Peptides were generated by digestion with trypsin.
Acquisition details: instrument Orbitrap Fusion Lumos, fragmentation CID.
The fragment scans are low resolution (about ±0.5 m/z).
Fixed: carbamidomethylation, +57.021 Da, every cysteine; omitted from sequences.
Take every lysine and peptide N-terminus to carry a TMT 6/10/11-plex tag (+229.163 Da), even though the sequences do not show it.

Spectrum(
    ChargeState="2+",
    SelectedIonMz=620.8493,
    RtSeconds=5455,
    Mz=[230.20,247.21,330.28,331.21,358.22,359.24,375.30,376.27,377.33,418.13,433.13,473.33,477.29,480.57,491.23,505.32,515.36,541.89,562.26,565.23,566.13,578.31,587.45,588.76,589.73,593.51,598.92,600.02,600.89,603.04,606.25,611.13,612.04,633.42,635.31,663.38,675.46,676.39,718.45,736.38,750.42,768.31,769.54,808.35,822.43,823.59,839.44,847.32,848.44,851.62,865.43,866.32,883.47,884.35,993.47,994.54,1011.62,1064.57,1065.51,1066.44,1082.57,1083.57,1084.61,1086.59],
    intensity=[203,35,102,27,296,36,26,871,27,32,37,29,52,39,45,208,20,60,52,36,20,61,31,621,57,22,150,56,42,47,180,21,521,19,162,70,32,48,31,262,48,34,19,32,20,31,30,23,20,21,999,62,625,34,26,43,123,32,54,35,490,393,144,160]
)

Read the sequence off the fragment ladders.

Precursor m/z 620.8493, charge 2+, neutral mass 1239.684 Da.

The y series goes from the C-terminus, and its starting value is water plus a proton (19.018):
y1 376.27: +357.25 = K(+229.16)
y2 491.23: +114.96 = D
y4 635.31: +144.08 = perhaps G + S (order unknown)
y5 736.38: +101.07 = T
y6 883.47: +147.09 = F
Spacing between the final y ion and MH+: 357.22 = Q with the terminal +229.16

b series, N-terminal residue first, counted from a proton (1.007):
b1 358.22: +357.21 = Q with the terminal +229.16
b2 505.32: +147.10 = F
b3 606.25: +100.93 = T
b4 663.38: +57.13 = G
b5 750.42: +87.04 = S
b6 865.43: +115.01 = D
Gap between the last b ion and the whole peptide (MH+, less water): 357.25 = K(+229.16)

The matched peptide reads QFTGSDK and has a calculated mass of 1239.686 Da.

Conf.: almost certain, 99%
Peak annotations:
* 330.28 = a1
* 358.22 = b1
* 376.27 = y1
* 377.33 = y1 M+1
* 473.33 = y2-H2O
* 477.29 = a2
* 491.23 = y2
* 505.32 = b2
* 606.25 = b3
* 612.04 = prec-H2O 2+
* 635.31 = y4
* 663.38 = b4
* 718.45 = y5-H2O
* 736.38 = y5
* 750.42 = b5
* 847.32 = b6-H2O
* 865.43 = b6
* 866.32 = b6 M+1
* 883.47 = y6
* 884.35 = y6 M+1